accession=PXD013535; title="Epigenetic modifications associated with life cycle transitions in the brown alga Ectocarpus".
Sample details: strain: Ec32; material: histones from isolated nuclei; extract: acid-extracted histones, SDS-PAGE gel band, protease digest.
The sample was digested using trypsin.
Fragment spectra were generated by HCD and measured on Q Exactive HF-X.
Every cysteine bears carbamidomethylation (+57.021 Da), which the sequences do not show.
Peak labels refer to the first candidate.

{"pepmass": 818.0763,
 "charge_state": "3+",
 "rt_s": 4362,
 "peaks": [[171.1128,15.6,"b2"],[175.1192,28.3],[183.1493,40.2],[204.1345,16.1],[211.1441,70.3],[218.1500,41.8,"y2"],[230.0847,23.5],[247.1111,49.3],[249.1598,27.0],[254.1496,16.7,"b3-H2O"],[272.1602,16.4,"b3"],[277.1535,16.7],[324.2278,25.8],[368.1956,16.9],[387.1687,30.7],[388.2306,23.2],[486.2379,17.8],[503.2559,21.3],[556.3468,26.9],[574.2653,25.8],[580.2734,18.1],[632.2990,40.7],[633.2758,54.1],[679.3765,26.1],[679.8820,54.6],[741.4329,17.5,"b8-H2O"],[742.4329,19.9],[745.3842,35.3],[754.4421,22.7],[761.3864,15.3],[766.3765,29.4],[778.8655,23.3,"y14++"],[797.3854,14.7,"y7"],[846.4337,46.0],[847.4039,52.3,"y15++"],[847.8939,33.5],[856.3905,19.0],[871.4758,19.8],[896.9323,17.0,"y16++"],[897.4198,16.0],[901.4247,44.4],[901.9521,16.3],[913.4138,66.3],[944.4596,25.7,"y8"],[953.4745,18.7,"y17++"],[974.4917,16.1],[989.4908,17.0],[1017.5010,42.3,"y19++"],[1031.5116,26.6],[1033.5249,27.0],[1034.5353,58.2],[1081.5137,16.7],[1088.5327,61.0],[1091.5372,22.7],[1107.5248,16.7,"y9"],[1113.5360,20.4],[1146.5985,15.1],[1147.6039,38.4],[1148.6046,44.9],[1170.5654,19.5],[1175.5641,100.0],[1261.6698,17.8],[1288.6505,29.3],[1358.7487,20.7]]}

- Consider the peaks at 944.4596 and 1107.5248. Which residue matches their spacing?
  Gap 163.0652: tyrosine (Y), residue mass 163.0633.

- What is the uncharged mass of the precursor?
  2451.207 Da, from (m/z − 1.00728) × 3.

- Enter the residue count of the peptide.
  Its length is 23 residues.

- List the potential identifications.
  LGTFGALVHGPTGHYFYGMLDAK
P(correct): 99%

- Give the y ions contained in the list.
  y2, y7, y8, y9, y14, y15, y16, y17 and y19.

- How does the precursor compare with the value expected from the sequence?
  With a calculated m/z of 818.0755, the error comes to +1.0 ppm.